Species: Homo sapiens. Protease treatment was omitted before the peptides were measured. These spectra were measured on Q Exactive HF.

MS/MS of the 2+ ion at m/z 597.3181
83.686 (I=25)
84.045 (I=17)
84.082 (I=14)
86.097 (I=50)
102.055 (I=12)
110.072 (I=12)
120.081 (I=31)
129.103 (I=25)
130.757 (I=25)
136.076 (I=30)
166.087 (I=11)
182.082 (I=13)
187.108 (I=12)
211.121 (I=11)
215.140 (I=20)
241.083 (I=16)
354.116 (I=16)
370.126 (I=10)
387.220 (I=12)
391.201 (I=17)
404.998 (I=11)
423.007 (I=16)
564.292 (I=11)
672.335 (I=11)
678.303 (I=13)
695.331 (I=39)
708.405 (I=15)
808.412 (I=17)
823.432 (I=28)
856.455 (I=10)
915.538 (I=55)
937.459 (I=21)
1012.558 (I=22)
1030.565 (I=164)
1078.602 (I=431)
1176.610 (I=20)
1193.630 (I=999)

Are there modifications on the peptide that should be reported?
None to report.

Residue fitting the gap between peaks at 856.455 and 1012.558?
The peaks are 156.103 apart, matching arginine (R) with residue mass 156.101.

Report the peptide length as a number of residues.
Length: 10 residues.

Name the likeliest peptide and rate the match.
DVRDSVLARY (prob. 99%)

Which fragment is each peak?
imm(L/I)	86.097
imm(Y)	136.076
y1	182.082
a2	187.108
b6	672.335
y6	708.405
y7	823.432
b8	856.455
b9	1012.558
y9	1078.602
parent	1193.630